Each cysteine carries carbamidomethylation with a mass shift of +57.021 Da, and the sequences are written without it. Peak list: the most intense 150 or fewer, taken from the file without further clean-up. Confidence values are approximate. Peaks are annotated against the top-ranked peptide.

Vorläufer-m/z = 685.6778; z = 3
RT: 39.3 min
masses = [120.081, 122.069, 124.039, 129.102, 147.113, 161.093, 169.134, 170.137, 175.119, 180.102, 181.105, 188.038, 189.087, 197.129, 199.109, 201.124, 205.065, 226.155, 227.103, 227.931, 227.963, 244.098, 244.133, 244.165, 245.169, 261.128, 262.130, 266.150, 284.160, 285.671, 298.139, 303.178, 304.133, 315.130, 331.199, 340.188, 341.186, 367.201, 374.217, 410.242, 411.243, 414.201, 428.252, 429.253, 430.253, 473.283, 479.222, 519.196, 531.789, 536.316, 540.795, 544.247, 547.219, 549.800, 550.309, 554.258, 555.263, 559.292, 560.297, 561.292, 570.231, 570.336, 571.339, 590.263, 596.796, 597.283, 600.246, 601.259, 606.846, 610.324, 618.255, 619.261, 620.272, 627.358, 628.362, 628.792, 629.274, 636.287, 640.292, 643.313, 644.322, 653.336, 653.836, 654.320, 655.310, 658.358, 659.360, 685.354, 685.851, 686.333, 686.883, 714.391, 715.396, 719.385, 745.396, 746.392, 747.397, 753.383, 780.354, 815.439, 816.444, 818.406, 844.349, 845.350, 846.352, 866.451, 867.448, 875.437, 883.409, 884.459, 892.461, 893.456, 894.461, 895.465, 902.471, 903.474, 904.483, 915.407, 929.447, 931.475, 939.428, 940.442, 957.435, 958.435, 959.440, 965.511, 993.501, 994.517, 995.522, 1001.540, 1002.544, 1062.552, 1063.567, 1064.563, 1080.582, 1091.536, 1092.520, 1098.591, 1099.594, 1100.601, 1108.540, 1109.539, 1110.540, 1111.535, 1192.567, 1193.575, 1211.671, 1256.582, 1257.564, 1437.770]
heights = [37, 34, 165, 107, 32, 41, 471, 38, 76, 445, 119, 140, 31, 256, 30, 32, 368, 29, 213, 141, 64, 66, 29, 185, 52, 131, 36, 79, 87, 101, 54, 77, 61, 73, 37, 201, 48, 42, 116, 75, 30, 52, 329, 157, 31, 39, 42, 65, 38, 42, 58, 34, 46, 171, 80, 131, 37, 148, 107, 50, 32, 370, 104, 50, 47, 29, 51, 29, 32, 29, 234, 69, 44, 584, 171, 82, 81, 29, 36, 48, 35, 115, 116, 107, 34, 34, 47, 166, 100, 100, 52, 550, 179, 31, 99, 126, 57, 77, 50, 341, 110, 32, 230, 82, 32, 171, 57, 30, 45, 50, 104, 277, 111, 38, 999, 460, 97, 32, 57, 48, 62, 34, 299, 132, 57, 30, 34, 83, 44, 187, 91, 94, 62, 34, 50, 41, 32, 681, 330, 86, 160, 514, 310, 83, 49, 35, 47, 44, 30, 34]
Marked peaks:
y1 +R: 175.12
y3 +GA: 303.18
y4 +A: 374.22
y5 +V: 473.28
y6 +P: 570.34
y6 2+: 285.67
y7 +G: 627.36
y8 +S: 714.39
y9 +T: 815.44
y10 +S: 902.47
y11 +V: 1001.54
y12 +P: 1098.59
y12 2+: 549.80
y13 +L: 1211.67
y15 +PE: 1437.77
y15 2+: 719.39
b2 +GM[+15.9949]: 205.07
b3 +V: 304.13
b6 +N[+0.9840]GA: 547.22
b7 +A: 618.26
b9 +PE: 844.35
b10 +L: 957.44
y10-H2O: 884.46
y12-H2O: 1080.58
y12-H2O 2+: 540.80
y16-NH3 2+: 746.39
b7-CH4SO: 554.26
b7-H2O: 600.25
b9-CH4SO: 780.35
b10-H2O: 939.43
a7: 590.26
a10: 929.45
int ST-CO: 161.09
int PV-CO: 169.13
int ST: 189.09
int PV: 197.13
int PE-CO: 199.11
int PE: 227.10
int PVS-H2O: 266.15
int PVS: 284.16
int APE: 298.14
int N[+0.9840]GAA: 315.13
int PEL: 340.19
int PV-CO isotope: 170.14
b7-CH4SO isotope: 555.26
y6 isotope: 571.34
b7 isotope: 619.26
y7 isotope: 628.36
y8 isotope: 715.40
y9 isotope: 816.44
b9 isotope: 845.35
b9 2nd isotope: 846.35
y10 isotope: 903.47
y10 2nd isotope: 904.48
b10 isotope: 958.44
b10 2nd isotope: 959.44
y11 isotope: 1002.54
y12 isotope: 1099.59
y12 2nd isotope: 1100.60
Putative peptide: GM[+15.9949]VN[+0.9840]GAAPELPVSTSGPVAGAR, strong
Modifications: oxidation on M2 and deamidation on N4 | Formula: C86H143N25O31S | Calculated mass: 2054.0103 Da | Mass error: +0.6 ppm | Intensity explained: 57% | Cleavages seen: 16 of 21 | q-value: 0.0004 | Stretches of unproven order: G1-M2, N4-A6, P8-E9, G20-A21

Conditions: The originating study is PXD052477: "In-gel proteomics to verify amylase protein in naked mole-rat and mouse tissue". Species listed for the study: Mus musculus and Heterocephalus glaber. Sample details: extract: in-gel tryptic digest. Enzymatic digestion was performed using trypsin. The measurements used Orbitrap Exploris 480 as the mass spectrometer and HCD for fragmentation.